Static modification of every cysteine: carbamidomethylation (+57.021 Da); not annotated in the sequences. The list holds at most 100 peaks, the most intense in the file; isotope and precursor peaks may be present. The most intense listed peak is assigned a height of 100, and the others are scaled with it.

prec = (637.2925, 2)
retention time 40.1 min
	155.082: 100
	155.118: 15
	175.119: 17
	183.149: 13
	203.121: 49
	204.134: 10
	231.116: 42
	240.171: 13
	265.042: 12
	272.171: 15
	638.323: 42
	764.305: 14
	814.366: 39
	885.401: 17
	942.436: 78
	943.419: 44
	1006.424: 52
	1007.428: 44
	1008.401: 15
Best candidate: GPIGANCM[Oxidation]ANPR - very likely, 90%
Mods: oxidation on M8
Molecular formula: C50H84N18O17S2
Monoisotopic mass: 1272.5703 Da
Bonds covered: 5 of 11
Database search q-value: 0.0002
Organism: Ruegeria pomeroyi
Residues whose order the peaks leave open: G1-P2, G4-N6, C7-N10
Peak labels:
155.08,b2+
175.12,y1+
240.17,a3+
272.17,y2+
764.31,y6+
814.37,y7-CH4SO+
885.40,y8-CH4SO+
1006.42,y9+
1007.43,y9+ isotope

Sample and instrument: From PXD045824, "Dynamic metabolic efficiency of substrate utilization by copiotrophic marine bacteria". The study's record names Alteromonas macleodii and Ruegeria pomeroyi DSS-3. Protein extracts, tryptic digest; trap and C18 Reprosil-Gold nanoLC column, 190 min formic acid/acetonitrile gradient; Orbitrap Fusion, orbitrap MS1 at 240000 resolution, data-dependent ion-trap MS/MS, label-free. Recorded for this sample: strain: DSS-3; material: cells; medium: acetate. Protease: trypsin. For these measurements the instrument was Orbitrap Fusion.